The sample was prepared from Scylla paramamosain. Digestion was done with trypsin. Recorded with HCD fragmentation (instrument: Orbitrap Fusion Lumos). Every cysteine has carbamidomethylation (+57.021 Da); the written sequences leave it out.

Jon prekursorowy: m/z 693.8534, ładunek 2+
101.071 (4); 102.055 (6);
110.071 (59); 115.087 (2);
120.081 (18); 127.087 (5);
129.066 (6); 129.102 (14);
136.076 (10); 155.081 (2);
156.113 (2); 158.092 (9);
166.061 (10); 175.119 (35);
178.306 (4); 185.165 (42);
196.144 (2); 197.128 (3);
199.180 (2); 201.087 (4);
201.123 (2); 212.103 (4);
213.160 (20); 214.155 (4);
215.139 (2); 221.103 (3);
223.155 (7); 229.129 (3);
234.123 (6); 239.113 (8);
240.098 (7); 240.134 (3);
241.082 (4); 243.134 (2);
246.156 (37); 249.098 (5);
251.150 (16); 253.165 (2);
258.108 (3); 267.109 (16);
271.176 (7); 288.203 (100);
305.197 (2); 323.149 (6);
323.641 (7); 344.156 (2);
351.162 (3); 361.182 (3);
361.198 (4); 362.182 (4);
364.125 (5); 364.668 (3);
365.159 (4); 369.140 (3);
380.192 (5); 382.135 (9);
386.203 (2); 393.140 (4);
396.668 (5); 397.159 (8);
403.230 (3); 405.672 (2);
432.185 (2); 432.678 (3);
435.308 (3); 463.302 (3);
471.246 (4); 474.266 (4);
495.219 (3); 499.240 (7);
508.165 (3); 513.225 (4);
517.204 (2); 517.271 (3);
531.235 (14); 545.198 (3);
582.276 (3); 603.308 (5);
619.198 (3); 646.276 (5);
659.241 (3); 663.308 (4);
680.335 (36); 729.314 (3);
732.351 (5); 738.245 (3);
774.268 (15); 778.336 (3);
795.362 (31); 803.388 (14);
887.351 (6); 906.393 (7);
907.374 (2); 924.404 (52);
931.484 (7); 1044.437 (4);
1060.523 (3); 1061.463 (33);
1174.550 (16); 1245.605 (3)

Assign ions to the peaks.
* 175.119 = y1 +R
* 288.203 = y2 +L
* 403.230 = y3 +D
* 517.271 = y4 +N
* 680.335 = y5 +Y
* 795.362 = y6 +D
* 924.404 = y7 +E
* 1061.463 = y8 +H
* 531.235 = y8++
* 1174.550 = y9 +I
* 213.160 = b2 +VI
* 463.302 = b4 +IH
* 158.092 = y1-NH3
* 271.176 = y2-NH3
* 386.203 = y3-NH3
* 663.308 = y5-NH3
* 778.336 = y6-NH3
* 906.393 = y7-H2O
* 907.374 = y7-NH3
* 1044.437 = y8-NH3
* 185.165 = a2
* 435.308 = a4
* 223.155 = internal IH-CO
* 239.113 = internal HE-CO
* 249.098 = internal HE-H2O
* 251.150 = internal IH
* 267.109 = internal HE
* 362.182 = internal IHE-H2O
* 364.125 = internal HED-H2O
* 380.192 = internal IHE
* 382.135 = internal HED
* 393.140 = internal DYN
* 495.219 = internal IHED
* 508.165 = internal DYND
* 545.198 = internal HEDY
* 102.055 = imm. E
* 110.071 = imm. H
* 136.076 = imm. Y

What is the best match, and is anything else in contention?
* VIIHEDYNDLR	firm, 99%
Another precursor seems to contribute: QIHHM(+15.99)M(+15.99)AFIEQEANEKAEEIDAR (4+), giving y2 246.156, y3 361.182, y4 474.266, y5 603.308, y6 732.351, y7 803.388, y8 931.484, y9 1060.523, y11 1245.605